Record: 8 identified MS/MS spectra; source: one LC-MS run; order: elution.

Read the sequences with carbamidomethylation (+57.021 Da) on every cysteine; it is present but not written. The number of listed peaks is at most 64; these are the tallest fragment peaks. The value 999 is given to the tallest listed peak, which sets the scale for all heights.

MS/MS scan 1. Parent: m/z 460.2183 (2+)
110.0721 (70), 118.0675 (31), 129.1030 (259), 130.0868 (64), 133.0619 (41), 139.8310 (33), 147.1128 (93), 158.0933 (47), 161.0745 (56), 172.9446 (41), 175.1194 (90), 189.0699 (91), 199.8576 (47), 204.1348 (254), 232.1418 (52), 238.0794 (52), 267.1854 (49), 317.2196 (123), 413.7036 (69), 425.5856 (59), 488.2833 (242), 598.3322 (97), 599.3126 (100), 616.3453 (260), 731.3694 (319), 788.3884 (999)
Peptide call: MGDQGNIGK
Probability: 0.99
Other contenders: none in contention
Elemental formula: C36H62N12O14S
Explained intensity: 79%
Protein: Collectin-10 (COLEC10, Q9Y6Z7)
Species: Homo sapiens
What each peak is: y1 (147.1128) | y2 (204.1348) | y3 (317.2196) | y5 (488.2833) | y6 (616.3453) | y7 (731.3694) | y8 (788.3884) | b2 (189.0699) | y1-H2O (129.1030) | y1-NH3 (130.0868) | y6-NH3 (599.3126) | a2 (161.0745)

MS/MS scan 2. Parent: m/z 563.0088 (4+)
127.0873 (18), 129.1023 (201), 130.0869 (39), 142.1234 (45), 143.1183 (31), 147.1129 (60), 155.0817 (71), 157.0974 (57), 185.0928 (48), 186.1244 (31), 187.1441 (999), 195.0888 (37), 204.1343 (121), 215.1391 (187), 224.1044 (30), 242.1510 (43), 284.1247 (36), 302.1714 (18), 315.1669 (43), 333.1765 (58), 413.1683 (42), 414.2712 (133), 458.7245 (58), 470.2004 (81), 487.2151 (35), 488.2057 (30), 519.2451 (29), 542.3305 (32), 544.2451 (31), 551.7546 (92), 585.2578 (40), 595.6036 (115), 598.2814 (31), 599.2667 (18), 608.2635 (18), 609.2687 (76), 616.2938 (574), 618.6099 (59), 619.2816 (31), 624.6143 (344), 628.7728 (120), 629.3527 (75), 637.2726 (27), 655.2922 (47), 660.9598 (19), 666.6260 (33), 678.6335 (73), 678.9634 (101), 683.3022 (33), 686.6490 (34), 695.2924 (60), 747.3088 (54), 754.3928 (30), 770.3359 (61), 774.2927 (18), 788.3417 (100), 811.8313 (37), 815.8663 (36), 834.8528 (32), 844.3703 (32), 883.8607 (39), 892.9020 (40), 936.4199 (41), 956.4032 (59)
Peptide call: [+42.0106]-HTISPGPKGDDGEKGDPGEEGK
Probability: 0.90
Other contenders: none in contention
Elemental formula: C93H145N27O38
Explained intensity: 34%
Protein: Collectin-10 (COLEC10, Q9Y6Z7)
Species: Homo sapiens
What each peak is: y1 (147.1129) | y2 (204.1343) | y3 (333.1765) | y5 (519.2451) | y6 (616.2938) | y8 (788.3417) | y9++ (458.7245) | y11++ (551.7546) | y12++ (609.2687) | y14++ (695.2924) | y19+++ (619.2816) | y1-H2O (129.1023) | y1-NH3 (130.0869) | y2-H2O (186.1244) | y3-H2O (315.1669) | y6-H2O (598.2814) | y6-NH3 (599.2667) | y8-H2O (770.3359) | int(PGE) (284.1247) | int(TIS) (302.1714) | int(PGEE) (413.1683)

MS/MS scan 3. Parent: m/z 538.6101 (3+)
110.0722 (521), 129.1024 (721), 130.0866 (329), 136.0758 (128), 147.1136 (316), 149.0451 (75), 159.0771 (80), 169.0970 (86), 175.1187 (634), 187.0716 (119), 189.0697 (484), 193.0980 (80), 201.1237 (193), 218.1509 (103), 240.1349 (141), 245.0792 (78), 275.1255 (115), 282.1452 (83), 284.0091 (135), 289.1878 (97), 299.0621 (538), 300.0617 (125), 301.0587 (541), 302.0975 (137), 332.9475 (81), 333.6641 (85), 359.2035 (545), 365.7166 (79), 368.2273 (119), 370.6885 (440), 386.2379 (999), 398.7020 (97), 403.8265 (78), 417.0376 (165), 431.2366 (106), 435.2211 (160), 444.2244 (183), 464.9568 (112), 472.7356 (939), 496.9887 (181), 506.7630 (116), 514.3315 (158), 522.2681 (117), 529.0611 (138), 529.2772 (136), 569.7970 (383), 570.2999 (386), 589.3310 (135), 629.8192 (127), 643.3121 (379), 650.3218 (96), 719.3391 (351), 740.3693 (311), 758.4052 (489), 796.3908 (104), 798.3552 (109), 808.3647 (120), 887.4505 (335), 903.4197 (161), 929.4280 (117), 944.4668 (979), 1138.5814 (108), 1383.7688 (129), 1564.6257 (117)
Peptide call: [+42.0106]-NIRLMGEDEKPAAK
Probability: 0.90
Other contenders: none in contention
Elemental formula: C68H116N20O23S
Explained intensity: 40%
Protein: Prefoldin subunit 2 (PFDN2, Q9UHV9)
Species: Homo sapiens
What each peak is: y1 (147.1136) | y2 (218.1509) | y3 (289.1878) | y4 (386.2379) | y5 (514.3315) | y7 (758.4052) | y8 (887.4505) | y8++ (444.2244) | y9 (944.4668) | y9++ (472.7356) | y1-H2O (129.1024) | y1-NH3 (130.0866) | y2-NH3 (201.1237) | y4-H2O (368.2273) | y8-H2O++ (435.2211) | int(PAA) (240.1349) | int(GED) (302.0975)

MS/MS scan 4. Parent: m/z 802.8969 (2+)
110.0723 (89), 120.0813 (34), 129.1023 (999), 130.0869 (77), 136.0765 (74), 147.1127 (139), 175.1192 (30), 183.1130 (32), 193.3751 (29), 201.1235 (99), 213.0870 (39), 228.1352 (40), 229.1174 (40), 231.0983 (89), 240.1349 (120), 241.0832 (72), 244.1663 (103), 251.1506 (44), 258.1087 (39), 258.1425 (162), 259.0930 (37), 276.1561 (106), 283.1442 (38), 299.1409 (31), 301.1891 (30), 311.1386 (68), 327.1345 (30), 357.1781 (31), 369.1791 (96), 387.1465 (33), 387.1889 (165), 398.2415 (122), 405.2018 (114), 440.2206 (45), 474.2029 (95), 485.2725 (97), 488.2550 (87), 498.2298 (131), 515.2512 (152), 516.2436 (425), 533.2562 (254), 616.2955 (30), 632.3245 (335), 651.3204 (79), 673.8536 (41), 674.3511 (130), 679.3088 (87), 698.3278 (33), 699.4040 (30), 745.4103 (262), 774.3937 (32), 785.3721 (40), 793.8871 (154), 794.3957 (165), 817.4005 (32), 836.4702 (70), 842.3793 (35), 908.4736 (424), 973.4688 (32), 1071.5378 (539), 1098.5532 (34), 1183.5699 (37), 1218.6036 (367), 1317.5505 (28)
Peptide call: EEKFYYIVQEEK
Probability: 0.99
Other contenders: none in contention
Elemental formula: C75H109N15O24
Explained intensity: 78%
Protein: Collectin-10 (COLEC10, Q9Y6Z7)
Species: Homo sapiens
What each peak is: y1 (147.1127) | y2 (276.1561) | y3 (405.2018) | y4 (533.2562) | y5 (632.3245) | y6 (745.4103) | y7 (908.4736) | y8 (1071.5378) | y9 (1218.6036) | y10++ (673.8536) | b2 (259.0930) | b3 (387.1889) | b7 (973.4688) | y1-H2O (129.1023) | y1-NH3 (130.0869) | y2-H2O (258.1425) | y4-H2O (515.2512) | b2-H2O (241.0832) | b3-H2O (369.1791) | b4-H2O (516.2436) | b5-H2O (679.3088) | b6-H2O (842.3793) | b9-NH3 (1183.5699) | a2 (231.0983) | prec-H2O++ (793.8871) | int(VQ) (228.1352) | int(QE) (258.1087) | int(FY-CO) (283.1442) | int(YY-CO) (299.1409) | int(FY) (311.1386) | int(YY) (327.1345) | int(VQE) (357.1781) | int(YYI) (440.2206) | int(FYY) (474.2029) | immonium F (120.0813) | immonium Y (136.0765) | prec-H2O++ 13C (794.3957)

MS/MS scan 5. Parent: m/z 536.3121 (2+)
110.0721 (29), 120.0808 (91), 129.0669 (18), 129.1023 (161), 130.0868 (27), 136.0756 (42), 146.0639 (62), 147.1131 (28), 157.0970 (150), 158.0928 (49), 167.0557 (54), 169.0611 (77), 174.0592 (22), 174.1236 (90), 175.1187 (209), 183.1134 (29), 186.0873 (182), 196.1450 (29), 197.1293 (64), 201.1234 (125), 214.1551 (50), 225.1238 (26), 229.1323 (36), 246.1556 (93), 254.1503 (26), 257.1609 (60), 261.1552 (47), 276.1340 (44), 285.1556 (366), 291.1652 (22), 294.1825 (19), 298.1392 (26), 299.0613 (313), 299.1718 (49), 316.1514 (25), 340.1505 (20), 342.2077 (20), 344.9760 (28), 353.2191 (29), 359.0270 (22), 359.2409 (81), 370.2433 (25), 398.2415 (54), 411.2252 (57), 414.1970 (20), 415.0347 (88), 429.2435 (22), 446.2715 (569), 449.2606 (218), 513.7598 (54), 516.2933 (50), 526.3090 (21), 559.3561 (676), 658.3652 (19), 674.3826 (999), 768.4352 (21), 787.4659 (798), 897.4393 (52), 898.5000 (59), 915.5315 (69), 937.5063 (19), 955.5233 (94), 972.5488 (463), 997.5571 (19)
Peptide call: VGQLDISIAR
Probability: 0.99
Other contenders: none in contention
Elemental formula: C46H82N14O15
Explained intensity: 77%
Protein: Collectin-10 (COLEC10, Q9Y6Z7)
Species: Homo sapiens
What each peak is: y1 (175.1187) | y2 (246.1556) | y3 (359.2409) | y4 (446.2715) | y5 (559.3561) | y6 (674.3826) | y7 (787.4659) | y8 (915.5315) | y9 (972.5488) | b2 (157.0970) | b3 (285.1556) | b4 (398.2415) | y1-NH3 (158.0928) | y2-NH3 (229.1323) | y4-NH3 (429.2435) | y8-NH3 (898.5000) | y8-H2O++ (449.2606) | y9-NH3 (955.5233) | a2 (129.1023) | a3 (257.1609) | a4 (370.2433) | int(IS-H2O) (183.1134) | int(GQ) (186.0873) | int(IS) (201.1234) | int(DIS-H2O) (298.1392) | int(GQL) (299.1718) | int(DIS) (316.1514) | int(GQLD) (414.1970)

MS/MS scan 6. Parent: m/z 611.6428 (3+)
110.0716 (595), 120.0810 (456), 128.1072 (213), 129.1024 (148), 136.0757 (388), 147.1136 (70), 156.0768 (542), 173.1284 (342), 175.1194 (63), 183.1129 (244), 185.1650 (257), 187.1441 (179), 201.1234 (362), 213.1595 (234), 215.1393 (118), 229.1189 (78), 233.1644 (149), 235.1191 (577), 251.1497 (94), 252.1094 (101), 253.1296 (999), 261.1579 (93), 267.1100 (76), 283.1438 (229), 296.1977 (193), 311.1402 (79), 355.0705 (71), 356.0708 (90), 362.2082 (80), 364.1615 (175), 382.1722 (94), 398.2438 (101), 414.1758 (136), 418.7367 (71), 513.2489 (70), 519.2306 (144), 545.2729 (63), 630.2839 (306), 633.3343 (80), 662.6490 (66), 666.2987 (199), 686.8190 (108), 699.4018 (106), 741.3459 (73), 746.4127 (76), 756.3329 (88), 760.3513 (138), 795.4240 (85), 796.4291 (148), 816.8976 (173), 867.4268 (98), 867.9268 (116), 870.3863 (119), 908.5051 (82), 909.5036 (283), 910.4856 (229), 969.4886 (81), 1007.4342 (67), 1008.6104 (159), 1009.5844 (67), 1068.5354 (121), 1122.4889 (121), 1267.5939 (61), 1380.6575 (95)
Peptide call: VTLFLHNNEVFHEPH
Probability: 0.99
Other contenders: none in contention
Elemental formula: C85H121N23O23
Explained intensity: 63%
Protein: Multifunctional procollagen lysine hydroxylase and glycosyltransferase LH3 (PLOD3, O60568)
Species: Homo sapiens
What each peak is: y1 (156.0768) | y2 (253.1296) | y3 (382.1722) | y4 (519.2306) | y5 (666.2987) | y9 (1122.4889) | y10++ (630.2839) | y11++ (686.8190) | y12++ (760.3513) | y13++ (816.8976) | y14++ (867.4268) | b2 (201.1234) | y2-H2O (235.1191) | y3-H2O (364.1615) | b2-H2O (183.1129) | b3-H2O (296.1977) | a2 (173.1284) | int(TL-CO) (187.1441) | int(TL) (215.1393) | int(EV) (229.1189) | int(LF-CO) (233.1644) | int(LH) (251.1497) | int(HN) (252.1094) | int(LF) (261.1579) | int(HE) (267.1100) | int(TLF) (362.2082) | int(FHE) (414.1758) | int(EVFH) (513.2489) | immonium H (110.0716) | immonium F (120.0810) | y14++ 13C (867.9268)

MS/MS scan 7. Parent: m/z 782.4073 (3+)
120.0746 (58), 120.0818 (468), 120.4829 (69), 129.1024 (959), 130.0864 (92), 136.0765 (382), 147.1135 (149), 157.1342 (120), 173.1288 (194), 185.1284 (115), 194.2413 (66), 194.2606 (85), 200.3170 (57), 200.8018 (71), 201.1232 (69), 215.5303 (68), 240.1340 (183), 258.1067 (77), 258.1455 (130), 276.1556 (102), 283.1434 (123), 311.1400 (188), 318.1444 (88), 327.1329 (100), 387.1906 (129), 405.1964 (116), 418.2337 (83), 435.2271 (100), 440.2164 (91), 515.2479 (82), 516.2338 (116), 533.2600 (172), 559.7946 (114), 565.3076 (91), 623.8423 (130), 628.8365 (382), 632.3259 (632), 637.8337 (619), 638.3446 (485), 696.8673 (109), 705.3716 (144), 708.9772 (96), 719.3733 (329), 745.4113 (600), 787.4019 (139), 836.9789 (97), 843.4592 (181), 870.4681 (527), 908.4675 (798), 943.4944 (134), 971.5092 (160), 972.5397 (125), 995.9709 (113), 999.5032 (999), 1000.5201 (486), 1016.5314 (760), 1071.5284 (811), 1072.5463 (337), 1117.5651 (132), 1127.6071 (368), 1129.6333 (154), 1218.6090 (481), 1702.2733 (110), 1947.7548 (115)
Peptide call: IAGIRETEEKFYYIVQEEK
Probability: 0.99
Other contenders: none in contention
Elemental formula: C107H165N25O34
Explained intensity: 68%
Protein: Collectin-10 (COLEC10, Q9Y6Z7)
Species: Homo sapiens
What each peak is: y1 (147.1135) | y2 (276.1556) | y3 (405.1964) | y4 (533.2600) | y5 (632.3259) | y6 (745.4113) | y7 (908.4675) | y8 (1071.5284) | y9 (1218.6090) | b2 (185.1284) | b8 (870.4681) | b9 (999.5032) | b10 (1127.6071) | b11++ (637.8337) | b12++ (719.3733) | y1-H2O (129.1024) | y1-NH3 (130.0864) | y2-H2O (258.1455) | y3-H2O (387.1906) | y4-H2O (515.2479) | y4-NH3 (516.2338) | y17-NH3++ (1072.5463) | b11-H2O++ (628.8365) | a2 (157.1342) | int(QE) (258.1067) | int(FY-CO) (283.1434) | int(FY) (311.1400) | int(YY) (327.1329) | int(YYI) (440.2164) | immonium F (120.0818) | immonium Y (136.0765)

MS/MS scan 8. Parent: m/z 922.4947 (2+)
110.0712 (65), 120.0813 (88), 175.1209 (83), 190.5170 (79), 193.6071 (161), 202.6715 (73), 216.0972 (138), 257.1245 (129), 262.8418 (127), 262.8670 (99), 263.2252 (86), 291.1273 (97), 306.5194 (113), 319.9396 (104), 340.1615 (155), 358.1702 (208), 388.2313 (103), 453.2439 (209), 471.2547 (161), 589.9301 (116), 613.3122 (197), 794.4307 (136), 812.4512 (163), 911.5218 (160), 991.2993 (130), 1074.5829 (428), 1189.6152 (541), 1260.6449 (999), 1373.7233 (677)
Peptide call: AANTLIADYVAKSGFFR
Probability: 0.90
Other contenders: none in contention
Elemental formula: C85H130N22O24
Explained intensity: 77%
Protein: Collectin-10 (COLEC10, Q9Y6Z7)
Species: Homo sapiens
What each peak is: y1 (175.1209) | y5 (613.3122) | y7 (812.4512) | y8 (911.5218) | y9 (1074.5829) | y10 (1189.6152) | y11 (1260.6449) | y12 (1373.7233) | y14++ (794.4307) | b3 (257.1245) | b4 (358.1702) | b5 (471.2547) | b4-H2O (340.1615) | b5-H2O (453.2439) | int(NT) (216.0972) | immonium F (120.0813)

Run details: Species sampled: Homo sapiens. Fragmentation: HCD.